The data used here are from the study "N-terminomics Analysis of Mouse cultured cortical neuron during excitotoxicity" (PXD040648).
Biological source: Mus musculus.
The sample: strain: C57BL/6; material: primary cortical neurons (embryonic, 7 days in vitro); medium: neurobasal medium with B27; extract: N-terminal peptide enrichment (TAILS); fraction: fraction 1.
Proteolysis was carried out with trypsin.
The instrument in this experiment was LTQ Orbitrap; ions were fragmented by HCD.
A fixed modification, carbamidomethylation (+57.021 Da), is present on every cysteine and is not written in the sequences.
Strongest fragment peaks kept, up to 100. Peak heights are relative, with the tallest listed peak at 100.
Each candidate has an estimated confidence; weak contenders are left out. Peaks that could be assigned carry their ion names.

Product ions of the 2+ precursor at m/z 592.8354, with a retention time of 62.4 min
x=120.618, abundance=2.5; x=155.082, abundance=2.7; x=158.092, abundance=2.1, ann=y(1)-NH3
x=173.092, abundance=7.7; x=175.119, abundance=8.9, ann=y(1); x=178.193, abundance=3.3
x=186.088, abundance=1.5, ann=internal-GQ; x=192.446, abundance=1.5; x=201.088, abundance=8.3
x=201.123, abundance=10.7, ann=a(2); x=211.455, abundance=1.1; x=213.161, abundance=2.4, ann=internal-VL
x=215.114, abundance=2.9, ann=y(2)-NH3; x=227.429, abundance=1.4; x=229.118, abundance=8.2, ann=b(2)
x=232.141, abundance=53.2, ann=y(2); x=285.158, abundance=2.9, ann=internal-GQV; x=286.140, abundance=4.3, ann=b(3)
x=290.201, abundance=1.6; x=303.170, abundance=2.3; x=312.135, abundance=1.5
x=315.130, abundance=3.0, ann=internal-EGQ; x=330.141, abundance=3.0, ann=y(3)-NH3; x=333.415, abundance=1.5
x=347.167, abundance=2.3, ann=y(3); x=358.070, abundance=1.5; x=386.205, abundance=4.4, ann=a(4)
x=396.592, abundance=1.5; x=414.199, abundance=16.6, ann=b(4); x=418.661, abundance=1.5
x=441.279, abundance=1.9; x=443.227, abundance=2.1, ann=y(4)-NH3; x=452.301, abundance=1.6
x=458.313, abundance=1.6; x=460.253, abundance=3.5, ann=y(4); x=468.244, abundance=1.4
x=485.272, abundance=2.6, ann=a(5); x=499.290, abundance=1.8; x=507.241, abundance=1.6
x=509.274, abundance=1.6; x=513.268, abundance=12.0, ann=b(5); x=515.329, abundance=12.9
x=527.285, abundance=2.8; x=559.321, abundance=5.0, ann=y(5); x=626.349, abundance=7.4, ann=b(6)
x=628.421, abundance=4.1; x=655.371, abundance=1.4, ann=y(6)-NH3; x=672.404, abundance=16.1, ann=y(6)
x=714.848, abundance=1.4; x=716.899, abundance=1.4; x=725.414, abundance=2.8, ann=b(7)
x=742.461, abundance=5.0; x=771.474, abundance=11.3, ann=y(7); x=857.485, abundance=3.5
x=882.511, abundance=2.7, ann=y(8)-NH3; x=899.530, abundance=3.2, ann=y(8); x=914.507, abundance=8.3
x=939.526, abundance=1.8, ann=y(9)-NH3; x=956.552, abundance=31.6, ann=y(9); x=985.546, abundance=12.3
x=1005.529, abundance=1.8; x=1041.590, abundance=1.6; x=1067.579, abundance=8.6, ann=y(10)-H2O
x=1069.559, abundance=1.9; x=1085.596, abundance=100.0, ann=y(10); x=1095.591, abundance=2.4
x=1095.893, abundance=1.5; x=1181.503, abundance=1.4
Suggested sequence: (me2)-AEGQVLVLDGR
Chance of being right: 0.90
Other candidates: none in contention
PTMs: dimethylation on the N-terminus | Theoretical neutral mass: 1183.6561 Da | Error: +0.1 ppm | Measured neutral mass: 1183.656 Da | Order taken from the database: none